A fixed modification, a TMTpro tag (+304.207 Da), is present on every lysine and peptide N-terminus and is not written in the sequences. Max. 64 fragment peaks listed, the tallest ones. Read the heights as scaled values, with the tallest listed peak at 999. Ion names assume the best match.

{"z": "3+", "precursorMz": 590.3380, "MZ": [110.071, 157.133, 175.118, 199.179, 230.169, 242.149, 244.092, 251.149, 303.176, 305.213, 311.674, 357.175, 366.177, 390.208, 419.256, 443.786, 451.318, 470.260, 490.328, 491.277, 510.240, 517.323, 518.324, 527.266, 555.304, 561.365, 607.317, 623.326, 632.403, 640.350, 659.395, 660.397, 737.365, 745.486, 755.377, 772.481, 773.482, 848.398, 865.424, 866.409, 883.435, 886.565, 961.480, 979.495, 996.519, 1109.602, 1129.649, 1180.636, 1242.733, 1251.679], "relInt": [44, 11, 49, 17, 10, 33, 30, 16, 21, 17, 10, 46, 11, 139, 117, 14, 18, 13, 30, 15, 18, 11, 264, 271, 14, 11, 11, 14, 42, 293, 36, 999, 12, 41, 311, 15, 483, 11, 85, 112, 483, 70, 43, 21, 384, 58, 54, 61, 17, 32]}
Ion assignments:
ion	m/z
y1	175.118
y2	303.176
y3	390.208
y4	527.266
y5	640.350
y6	755.377
y7	883.435
y8	996.519
y9	1109.602
y9 2+	555.304
y10	1180.636
y11	1251.679
b1	419.256
b2	518.324
b4	660.397
b5	773.482
b6	886.565
b8	1129.649
b9	1242.733
y4-NH3	510.240
y5-NH3	623.326
y5-H2O 2+	311.674
y6-H2O	737.365
y7-H2O	865.424
y7-NH3	866.409
y8-NH3	979.495
a2	490.328
a3	561.365
a4	632.403
a5	745.486
internal IQ	242.149
internal QD	244.092
internal IH	251.149
internal IQD	357.175
internal DIH	366.177
internal IIQD	470.260
imm(H)	110.071
cleaved tag	305.213
Putative peptide: NVAAIIQDIHSQR - 99%
Mods: only the fixed ones
Molecular formula: C70[13C]7H130N22[15N]2O23
Theoretical neutral mass: 1767.9916 Da
Precursor error: +0.3 ppm
Backbone bonds with an ion: 12 of 12
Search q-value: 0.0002
Precursor neutral mass: 1767.992 Da

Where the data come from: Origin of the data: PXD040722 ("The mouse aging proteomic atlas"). The sample derives from Mus musculus. Sample conditions: strain: C57BL/6J; genotype: wild type; mixed in run: ages 6, 15, 24 and 30 months. The protein sample was treated with trypsin for digestion. Instrument for these spectra: Orbitrap Fusion Lumos.